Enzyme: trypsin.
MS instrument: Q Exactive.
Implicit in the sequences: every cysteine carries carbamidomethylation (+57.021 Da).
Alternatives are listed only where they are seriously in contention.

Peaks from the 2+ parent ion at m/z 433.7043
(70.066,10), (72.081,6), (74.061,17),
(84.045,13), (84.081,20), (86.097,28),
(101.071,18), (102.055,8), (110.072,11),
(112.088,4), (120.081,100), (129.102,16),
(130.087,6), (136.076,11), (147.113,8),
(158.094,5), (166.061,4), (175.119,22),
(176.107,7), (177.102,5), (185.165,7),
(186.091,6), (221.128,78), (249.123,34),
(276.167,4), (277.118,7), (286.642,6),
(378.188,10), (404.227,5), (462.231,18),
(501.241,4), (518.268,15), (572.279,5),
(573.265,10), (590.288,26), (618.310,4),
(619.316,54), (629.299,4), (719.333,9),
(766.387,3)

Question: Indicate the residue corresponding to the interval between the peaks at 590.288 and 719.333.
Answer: Spacing 129.045 -> glutamate (E), residue mass 129.043.

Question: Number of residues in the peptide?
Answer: Peptide length = 7 residues.

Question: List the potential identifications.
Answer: {"FEQGTER": "secure, 99%"}

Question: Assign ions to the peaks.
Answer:
120.081	imm F
249.123	a2
590.288	y5
175.119	y1
101.071	imm Q
462.231	y4
74.061	imm T
84.045	imm E-H2O
573.265	y5-NH3
719.333	y6
102.055	imm E
277.118	b2
286.642	y5-H2O++
158.094	y1-NH3
572.279	y5-H2O
112.088	imm R-NH3